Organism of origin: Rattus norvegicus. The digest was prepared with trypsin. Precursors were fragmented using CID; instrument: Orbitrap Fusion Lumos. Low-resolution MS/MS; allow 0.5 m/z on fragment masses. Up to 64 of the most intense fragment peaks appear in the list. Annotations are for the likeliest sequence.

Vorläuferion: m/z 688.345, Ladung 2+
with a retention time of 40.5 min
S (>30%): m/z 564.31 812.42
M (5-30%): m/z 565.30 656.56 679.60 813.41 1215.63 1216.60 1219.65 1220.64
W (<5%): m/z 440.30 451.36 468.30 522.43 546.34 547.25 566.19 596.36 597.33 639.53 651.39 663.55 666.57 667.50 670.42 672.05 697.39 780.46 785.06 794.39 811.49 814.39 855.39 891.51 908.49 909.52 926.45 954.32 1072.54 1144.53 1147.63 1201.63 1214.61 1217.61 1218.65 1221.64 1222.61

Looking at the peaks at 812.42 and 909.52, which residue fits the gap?
The residue matching the gap of 97.10 is proline (P), residue mass 97.05.

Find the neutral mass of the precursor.
The value is 1374.675 Da, the product of (m/z − 1.00728) and 2.

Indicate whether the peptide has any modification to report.
Yes, namely a TMTpro tag on the N-terminus.

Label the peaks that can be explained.
468.30 b(1) | 547.25 y(4)-NH3 | 564.31 y(4) | 565.30 y(4) M+1 | 596.36 b(2) | 812.42 b(4) | 813.41 b(4) M+1 | 909.52 b(5) | 1201.63 b(7)

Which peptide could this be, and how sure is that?
- [TMTpro]-YQTDPYER (0.99)

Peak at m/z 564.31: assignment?
m/z 564.31: y(4), the last 4 residues (PYER), charge 1+.

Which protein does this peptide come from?
Peptidyl-prolyl cis-trans isomerase (Ppil4, D4AEG3), residues 461 to 468.